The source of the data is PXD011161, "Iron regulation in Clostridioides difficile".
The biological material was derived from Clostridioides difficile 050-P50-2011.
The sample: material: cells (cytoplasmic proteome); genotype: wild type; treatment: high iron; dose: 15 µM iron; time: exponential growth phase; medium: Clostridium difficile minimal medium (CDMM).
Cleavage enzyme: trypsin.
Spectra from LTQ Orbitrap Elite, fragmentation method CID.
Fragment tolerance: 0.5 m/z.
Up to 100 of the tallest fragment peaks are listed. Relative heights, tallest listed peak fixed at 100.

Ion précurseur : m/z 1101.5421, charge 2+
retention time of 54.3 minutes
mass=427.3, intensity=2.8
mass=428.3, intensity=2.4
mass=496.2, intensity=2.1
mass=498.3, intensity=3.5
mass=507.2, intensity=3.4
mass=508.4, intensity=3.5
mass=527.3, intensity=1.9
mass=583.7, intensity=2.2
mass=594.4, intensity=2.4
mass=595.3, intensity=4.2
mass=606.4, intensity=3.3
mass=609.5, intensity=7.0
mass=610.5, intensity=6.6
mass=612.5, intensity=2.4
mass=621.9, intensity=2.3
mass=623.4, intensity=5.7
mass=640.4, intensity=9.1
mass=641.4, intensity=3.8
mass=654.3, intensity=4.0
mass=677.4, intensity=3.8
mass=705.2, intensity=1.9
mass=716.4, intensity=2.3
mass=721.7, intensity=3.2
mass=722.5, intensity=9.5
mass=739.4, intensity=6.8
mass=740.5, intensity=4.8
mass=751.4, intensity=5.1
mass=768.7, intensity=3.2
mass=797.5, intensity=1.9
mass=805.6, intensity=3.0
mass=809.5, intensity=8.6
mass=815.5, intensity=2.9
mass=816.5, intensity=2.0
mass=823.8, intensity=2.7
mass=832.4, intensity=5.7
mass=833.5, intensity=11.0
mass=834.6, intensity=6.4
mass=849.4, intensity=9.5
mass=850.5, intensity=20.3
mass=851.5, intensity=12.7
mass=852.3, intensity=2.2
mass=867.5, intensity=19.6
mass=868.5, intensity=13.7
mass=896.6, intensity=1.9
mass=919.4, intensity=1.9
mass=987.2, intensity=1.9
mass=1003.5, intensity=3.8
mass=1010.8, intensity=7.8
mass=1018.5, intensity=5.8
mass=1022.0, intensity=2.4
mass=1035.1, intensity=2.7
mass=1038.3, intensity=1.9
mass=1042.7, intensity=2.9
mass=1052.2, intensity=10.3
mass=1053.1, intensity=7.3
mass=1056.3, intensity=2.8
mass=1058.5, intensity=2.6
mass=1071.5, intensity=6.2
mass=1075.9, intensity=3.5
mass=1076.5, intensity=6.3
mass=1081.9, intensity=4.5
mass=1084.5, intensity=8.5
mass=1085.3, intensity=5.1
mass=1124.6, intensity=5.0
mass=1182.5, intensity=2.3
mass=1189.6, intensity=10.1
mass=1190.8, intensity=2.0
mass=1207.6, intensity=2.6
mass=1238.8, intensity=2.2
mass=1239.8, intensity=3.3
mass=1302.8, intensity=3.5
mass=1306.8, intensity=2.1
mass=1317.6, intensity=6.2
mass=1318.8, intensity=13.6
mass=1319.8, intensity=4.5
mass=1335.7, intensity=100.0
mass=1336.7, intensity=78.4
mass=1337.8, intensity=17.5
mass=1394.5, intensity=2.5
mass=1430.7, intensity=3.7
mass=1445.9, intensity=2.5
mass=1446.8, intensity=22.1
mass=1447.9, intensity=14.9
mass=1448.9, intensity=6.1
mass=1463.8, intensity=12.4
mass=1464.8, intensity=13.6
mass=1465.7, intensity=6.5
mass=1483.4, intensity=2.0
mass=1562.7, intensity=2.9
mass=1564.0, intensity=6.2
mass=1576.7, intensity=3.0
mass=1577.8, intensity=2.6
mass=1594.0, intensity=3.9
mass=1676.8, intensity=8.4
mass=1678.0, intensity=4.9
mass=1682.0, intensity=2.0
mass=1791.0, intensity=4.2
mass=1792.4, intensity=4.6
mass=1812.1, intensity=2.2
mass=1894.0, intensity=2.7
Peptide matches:
1) VPNTNNVQPGGNNSSLSFLDK 0.99
Theoretical neutral mass: 2201.0713 Da | Share of listed intensity explained: 54% | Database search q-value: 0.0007 | From protein: Permease (CD630_27040, Q183D7) | Protein positions: 2-22 | Residues the ladder does not order: P2-T4, S17-K21
Peak identities: a5 498.3 | b5-H2O 508.4 | y5 609.5 | b6-NH3 623.4 | b6 640.4 | b6 isotope 641.4 | y6 722.5 | b7 739.4 | y7 809.5 | b8-H2O 849.4 | b8-NH3 850.5 | b8-NH3 isotope 851.5 | b8 867.5 | b8 isotope 868.5 | y8 896.6 | y20++ 1052.2 | y10 1124.6 | y12 1238.8 | b13 1306.8 | y13-H2O 1317.6 | y13 1335.7 | y13 isotope 1336.7 | y14 1463.8 | y14 isotope 1464.8 | y15 1562.7 | y16 1676.8 | y16 isotope 1678.0 | y17 1791.0